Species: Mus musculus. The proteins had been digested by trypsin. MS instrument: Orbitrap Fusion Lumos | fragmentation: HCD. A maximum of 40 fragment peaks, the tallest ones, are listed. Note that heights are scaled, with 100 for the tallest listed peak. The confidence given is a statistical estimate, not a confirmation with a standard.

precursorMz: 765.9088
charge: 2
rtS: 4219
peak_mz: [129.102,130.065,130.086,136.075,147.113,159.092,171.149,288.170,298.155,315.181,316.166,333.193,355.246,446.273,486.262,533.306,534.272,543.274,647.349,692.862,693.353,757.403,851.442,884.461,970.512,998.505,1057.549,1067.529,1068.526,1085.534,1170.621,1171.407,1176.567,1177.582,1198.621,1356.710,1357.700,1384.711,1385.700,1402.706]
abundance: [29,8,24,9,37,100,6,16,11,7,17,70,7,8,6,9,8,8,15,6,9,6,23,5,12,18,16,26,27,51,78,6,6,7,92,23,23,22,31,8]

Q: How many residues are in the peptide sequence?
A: 12 amino acid residues.

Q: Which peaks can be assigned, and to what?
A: y1 = 147.113, y2 = 333.193, y3 = 446.273, y4 = 533.306, y7 = 884.461, y9 = 1176.567, b3 = 355.246, b5 = 647.349, b7 = 851.442, b8 = 998.505, b9 = 1085.534, b9^2 = 543.274, b10 = 1198.621, b11 = 1384.711, b11^2 = 692.862, y1-18 = 129.102, y1-17 = 130.086, y2-18 = 315.181, y2-17 = 316.166, b9-18 = 1067.529, b9-17 = 1068.526, b9-18^2 = 534.272, a2 = 171.149, a8 = 970.512, a9 = 1057.549, a10 = 1170.621, a11 = 1356.710, precursor-17^2 = 757.403, imm(Y) = 136.075, imm(W) = 159.092

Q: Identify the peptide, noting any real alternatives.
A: VVRYEGFFSLWK (confident, 99%)

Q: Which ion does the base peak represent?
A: mz=159.092; ion=imm(W); description=the immonium ion of tryptophan